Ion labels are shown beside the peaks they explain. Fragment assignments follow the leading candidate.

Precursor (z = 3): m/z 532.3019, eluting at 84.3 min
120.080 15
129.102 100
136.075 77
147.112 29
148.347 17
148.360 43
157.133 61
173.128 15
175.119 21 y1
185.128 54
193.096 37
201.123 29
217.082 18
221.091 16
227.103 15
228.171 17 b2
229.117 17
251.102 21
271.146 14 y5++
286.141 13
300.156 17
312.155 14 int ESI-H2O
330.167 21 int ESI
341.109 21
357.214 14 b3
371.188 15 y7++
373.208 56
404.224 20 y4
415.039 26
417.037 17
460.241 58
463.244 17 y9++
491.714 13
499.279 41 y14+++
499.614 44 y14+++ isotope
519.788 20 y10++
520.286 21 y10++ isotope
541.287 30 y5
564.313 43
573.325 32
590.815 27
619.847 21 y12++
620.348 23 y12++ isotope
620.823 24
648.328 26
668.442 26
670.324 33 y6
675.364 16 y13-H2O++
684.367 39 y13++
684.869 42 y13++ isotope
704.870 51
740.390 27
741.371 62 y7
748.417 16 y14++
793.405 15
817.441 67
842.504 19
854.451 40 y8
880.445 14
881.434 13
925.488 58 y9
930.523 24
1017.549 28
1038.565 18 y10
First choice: VKESIIALAEHAASR (very strong)
PTMs: none
Monoisotopic mass: 1593.8839 Da
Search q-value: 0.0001
Stretches of unproven order: S4-I5, A12-S14

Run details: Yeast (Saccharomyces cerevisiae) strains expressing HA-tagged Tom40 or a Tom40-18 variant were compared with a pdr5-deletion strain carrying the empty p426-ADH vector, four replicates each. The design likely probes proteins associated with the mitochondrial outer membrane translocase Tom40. Experimental condition: organism: Saccharomyces cerevisiae. The proteins were cleaved with trypsin. The data were collected using HCD fragmentation.